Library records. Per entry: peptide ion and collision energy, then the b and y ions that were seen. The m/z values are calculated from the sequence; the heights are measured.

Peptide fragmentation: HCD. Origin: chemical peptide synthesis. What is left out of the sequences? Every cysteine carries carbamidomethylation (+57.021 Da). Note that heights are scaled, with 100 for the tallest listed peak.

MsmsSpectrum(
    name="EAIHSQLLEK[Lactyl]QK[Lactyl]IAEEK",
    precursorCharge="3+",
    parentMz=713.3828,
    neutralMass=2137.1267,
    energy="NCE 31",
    mz_values=[147.113, 201.087, 203.103, 226.119, 276.155, 333.664, 390.206, 405.198, 451.230, 476.235, 538.262, 559.309, 589.319, 666.321, 675.357, 775.415, 779.405, 789.435, 844.459, 867.475, 892.489, 917.494, 1021.531, 1117.610, 1221.647, 1246.652, 1349.706],
    intensity_values=[18, 45, 2, 2, 9, 1, 1, 4, 5, 12, 100, 2, 9, 4, 1, 4, 15, 11, 1, 1, 7, 10, 6, 5, 4, 3, 1],
    label=["y1", "b2", "y3++", "b4++", "y2", "b6++", "b7++", "y3", "b4", "y4", "b5", "y8++", "y5", "b6", "b11++", "b12++", "b7", "y6", "y13++", "b14++", "b8", "y7", "b9", "y8", "b10", "y9", "b11"]
)

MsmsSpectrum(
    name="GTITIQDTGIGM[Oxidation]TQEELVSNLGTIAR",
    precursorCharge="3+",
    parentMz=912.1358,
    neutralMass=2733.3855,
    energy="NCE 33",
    mz_values=[159.076, 175.119, 246.156, 272.160, 359.240, 373.208, 460.288, 486.292, 517.309, 614.351, 630.393, 729.378, 744.436, 830.425, 831.468, 930.537, 1043.621, 1172.663, 1204.588, 1301.706, 1429.765, 1530.812, 1562.737, 1734.869],
    intensity_values=[4, 35, 11, 8, 8, 18, 10, 6, 40, 10, 14, 5, 24, 3, 100, 58, 26, 20, 3, 21, 4, 6, 9, 3],
    label=["b2", "y1", "y2", "b3", "y3", "b4", "y4", "b5", "y5", "b6", "y6", "b7", "y7", "b8", "y8", "y9", "y10", "y11", "b12", "y12", "y13", "y14", "b15", "y16"]
)

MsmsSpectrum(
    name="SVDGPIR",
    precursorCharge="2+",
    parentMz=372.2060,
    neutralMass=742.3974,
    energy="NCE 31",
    mz_values=[175.119, 187.108, 221.642, 279.156, 288.203, 302.135, 328.690, 359.156, 385.256, 442.277, 456.209, 557.304, 569.293, 656.373],
    intensity_values=[10, 24, 1, 1, 1, 2, 1, 1, 5, 53, 1, 100, 1, 1],
    label=["y1", "b2", "y4++", "y5++", "y2", "b3", "y6++", "b4", "y3", "y4", "b5", "y5", "b6", "y6"]
)

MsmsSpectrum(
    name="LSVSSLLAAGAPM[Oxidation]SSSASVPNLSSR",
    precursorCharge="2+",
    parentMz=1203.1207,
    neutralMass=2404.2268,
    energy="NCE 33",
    mz_values=[175.119, 201.123, 349.183, 673.363, 859.463, 930.500, 1017.532, 1191.596, 1435.685, 1563.743, 1634.780],
    intensity_values=[19, 7, 10, 100, 10, 8, 9, 8, 24, 8, 9],
    label=["y1", "b2", "y3", "y6", "y8", "y9", "y10", "y12", "y14", "y16", "y17"]
)

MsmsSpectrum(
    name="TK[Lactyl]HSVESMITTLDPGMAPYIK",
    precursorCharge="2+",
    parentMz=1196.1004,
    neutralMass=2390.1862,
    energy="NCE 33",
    mz_values=[147.113, 260.197, 439.230, 520.313, 526.262, 754.373, 876.465, 1085.530, 1419.755, 1515.736],
    intensity_values=[31, 24, 54, 85, 20, 31, 100, 29, 55, 28],
    label=["y1", "y2", "b3", "y4", "b4", "b6", "y8", "b9", "y13", "b13"]
)

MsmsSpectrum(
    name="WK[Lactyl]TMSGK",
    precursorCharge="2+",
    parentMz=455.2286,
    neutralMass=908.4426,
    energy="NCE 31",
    mz_values=[147.113, 204.134, 262.131, 291.166, 310.149, 353.665, 387.203, 422.207, 488.250, 523.254, 619.291, 706.323, 723.371, 763.344],
    intensity_values=[40, 36, 2, 50, 2, 1, 24, 23, 12, 100, 1, 3, 84, 3],
    label=["y1", "y2", "y5++", "y3", "b4++", "b5++", "b2", "y4", "b3", "y5", "b4", "b5", "y6", "b6"]
)

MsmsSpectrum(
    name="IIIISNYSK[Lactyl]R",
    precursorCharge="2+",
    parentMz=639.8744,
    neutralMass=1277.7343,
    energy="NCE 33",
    mz_values=[175.119, 227.175, 340.259, 462.267, 625.330, 739.373, 826.405, 939.489, 1052.573, 1165.658],
    intensity_values=[30, 82, 22, 11, 13, 16, 100, 77, 88, 7],
    label=["y1", "b2", "b3", "y3", "y4", "y5", "y6", "y7", "y8", "y9"]
)

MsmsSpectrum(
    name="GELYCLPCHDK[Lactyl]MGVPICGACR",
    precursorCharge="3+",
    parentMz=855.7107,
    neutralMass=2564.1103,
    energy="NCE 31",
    mz_values=[175.119, 187.071, 300.155, 312.123, 718.328, 723.313, 736.333, 971.941, 971.947, 1051.957, 1051.962, 1120.506, 1435.649],
    intensity_values=[48, 100, 91, 2, 2, 7, 6, 5, 4, 9, 8, 4, 14],
    label=["y1", "b2", "b3", "y5++", "y12++", "b11++", "b6", "y16++", "b16++", "y17++", "b17++", "y10", "y12"]
)

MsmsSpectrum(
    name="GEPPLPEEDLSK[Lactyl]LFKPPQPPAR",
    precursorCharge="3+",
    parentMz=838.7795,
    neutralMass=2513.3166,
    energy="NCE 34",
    mz_values=[175.119, 187.071, 246.156, 284.124, 333.190, 381.177, 381.716, 440.262, 445.764, 494.261, 665.373, 719.414, 762.426, 775.956, 890.521, 897.991, 962.512, 1011.039, 1037.589, 1067.581, 1116.107, 1150.673, 1164.634, 1350.789, 1437.821, 1550.905],
    intensity_values=[7, 4, 1, 4, 5, 2, 18, 11, 2, 4, 11, 2, 100, 3, 15, 3, 2, 26, 13, 3, 6, 6, 5, 2, 3, 1],
    label=["y1", "b2", "y2", "b3", "y6++", "b4", "y7++", "y4", "y8++", "b5", "y6", "y12++", "y7", "y13++", "y8", "y15++", "y16++", "y17++", "y9", "y18++", "y19++", "y10", "y20++", "y11", "y12", "y13"]
)

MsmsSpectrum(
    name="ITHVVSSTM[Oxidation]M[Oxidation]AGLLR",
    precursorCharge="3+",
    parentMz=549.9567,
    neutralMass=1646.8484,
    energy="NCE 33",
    mz_values=[175.119, 215.139, 288.203, 352.198, 401.287, 412.212, 451.266, 458.309, 462.736, 529.346, 550.335, 637.367, 676.381, 724.399, 823.416, 825.446, 972.482],
    intensity_values=[69, 7, 20, 36, 13, 10, 36, 100, 7, 91, 19, 14, 50, 5, 7, 8, 6],
    label=["y1", "b2", "y2", "b3", "y3", "y7++", "b4", "y4", "y8++", "y5", "b5", "b6", "y6", "b7", "y7", "b8", "b9"]
)

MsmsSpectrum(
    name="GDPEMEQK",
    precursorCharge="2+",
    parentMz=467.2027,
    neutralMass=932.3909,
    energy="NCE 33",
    mz_values=[147.113, 173.056, 270.108, 659.234],
    intensity_values=[100, 41, 15, 29],
    label=["y1", "b2", "b3", "b6"]
)

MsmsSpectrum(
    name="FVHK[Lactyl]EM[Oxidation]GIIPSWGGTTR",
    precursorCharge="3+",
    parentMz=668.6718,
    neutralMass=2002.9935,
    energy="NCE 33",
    mz_values=[175.119, 247.144, 357.184, 384.203, 430.702, 431.214, 434.236, 459.213, 487.756, 491.257, 515.755, 584.319, 677.337, 713.362, 757.379, 764.369, 860.397, 861.421, 917.419, 974.505, 1030.503, 1143.587],
    intensity_values=[10, 1, 1, 4, 3, 19, 3, 6, 1, 19, 1, 7, 17, 6, 3, 20, 7, 100, 24, 9, 25, 6],
    label=["y1", "b2", "b5++", "b3", "b6++", "y8++", "y4", "b7++", "y9++", "y5", "b8++", "b4", "y6", "b5", "b12++", "y7", "b6", "y8", "b7", "y9", "b8", "b9"]
)